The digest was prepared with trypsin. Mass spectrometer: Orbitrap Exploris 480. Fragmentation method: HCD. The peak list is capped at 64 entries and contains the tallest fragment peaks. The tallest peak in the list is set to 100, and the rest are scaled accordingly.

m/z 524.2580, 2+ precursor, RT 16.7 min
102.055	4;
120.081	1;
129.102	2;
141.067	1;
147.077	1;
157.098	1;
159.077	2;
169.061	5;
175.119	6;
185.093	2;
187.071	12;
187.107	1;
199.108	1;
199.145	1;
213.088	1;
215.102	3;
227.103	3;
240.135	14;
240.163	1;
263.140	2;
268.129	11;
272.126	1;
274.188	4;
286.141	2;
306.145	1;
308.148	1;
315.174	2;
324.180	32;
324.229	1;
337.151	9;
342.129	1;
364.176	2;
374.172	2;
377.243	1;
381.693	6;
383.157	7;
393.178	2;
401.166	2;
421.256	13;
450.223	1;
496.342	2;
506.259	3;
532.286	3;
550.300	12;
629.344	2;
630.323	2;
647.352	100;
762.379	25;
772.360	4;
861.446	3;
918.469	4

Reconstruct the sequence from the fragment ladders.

The precursor appears at m/z 524.2580 with charge 2+; its neutral mass is 1046.501 Da.

Start at 19.018 (water plus a proton) and follow the y series from the C-terminus:
y1 175.119: +156.101 = R
y2 274.188: +99.069 = V
y3 421.256: +147.068 = F
y4 550.300: +129.044 = E
y5 647.352: +97.052 = P
y6 762.379: +115.027 = D
y7 861.446: +99.067 = V
y8 918.469: +57.023 = G
Remainder from the last y ion to MH+: 129.04 = E

b series, N-terminal end first, starting from the mass of a proton (1.007):
b(n) 187.071: +186.064 = perhaps W, or A + D, or E + G (order unknown)
b(n) 286.141: +99.070 = V
b(n) 401.166: +115.025 = D

Matched to EGVDPEFVR, 1046.503 Da calc.

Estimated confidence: almost certain
Assigned peaks:
102.055 → a1
120.081 → imm F
129.102 → int GV-CO
157.098 → int GV
159.077 → a2
169.061 → b2-H2O
175.119 → y1
185.093 → int DP-CO
187.071 → b2
187.107 → int VD-CO
199.108 → int PE-CO
213.088 → int DP
215.102 → int VD
227.103 → int PE
268.129 → b3-H2O
272.126 → int GVD
274.188 → y2
286.141 → b3
315.174 → y5-H2O^2
324.180 → y5^2
342.129 → int DPE
374.172 → int PEF
381.693 → y6^2
383.157 → b4-H2O
401.166 → b4
421.256 → y3
532.286 → y4-H2O
550.300 → y4
629.344 → y5-H2O
630.323 → y5-NH3
647.352 → y5
762.379 → y6
861.446 → y7
918.469 → y8